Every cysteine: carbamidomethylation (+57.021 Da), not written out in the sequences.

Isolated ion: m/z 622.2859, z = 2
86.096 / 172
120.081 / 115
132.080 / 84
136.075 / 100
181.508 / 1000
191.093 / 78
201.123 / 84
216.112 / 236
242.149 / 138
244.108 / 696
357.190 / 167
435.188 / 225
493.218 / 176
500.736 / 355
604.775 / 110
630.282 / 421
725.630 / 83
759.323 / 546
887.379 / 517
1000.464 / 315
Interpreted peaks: {"493.218": "y4", "630.282": "y5 +H", "759.323": "y6 +E", "887.379": "y7 +Q", "1000.464": "y8 +L", "500.736": "y8²⁺", "244.108": "b2 +GW", "357.190": "b3 +L", "435.188": "y7-H2O²⁺", "216.112": "a2", "242.149": "int(LQ)", "86.096": "immonium L/I"}
Leading candidate: GWLQEHACSR
How sure: confident, 99%
Monoisotopic mass: 1242.5564 Da
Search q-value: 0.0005
Observed mass: 1242.557 Da
Residues the ladder does not order: G1-W2, A7-R10

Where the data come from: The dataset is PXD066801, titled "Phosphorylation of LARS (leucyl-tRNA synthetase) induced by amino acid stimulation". The sample originates from Homo sapiens. Enzymatic digestion was performed using trypsin. Instrument used: Orbitrap Eclipse.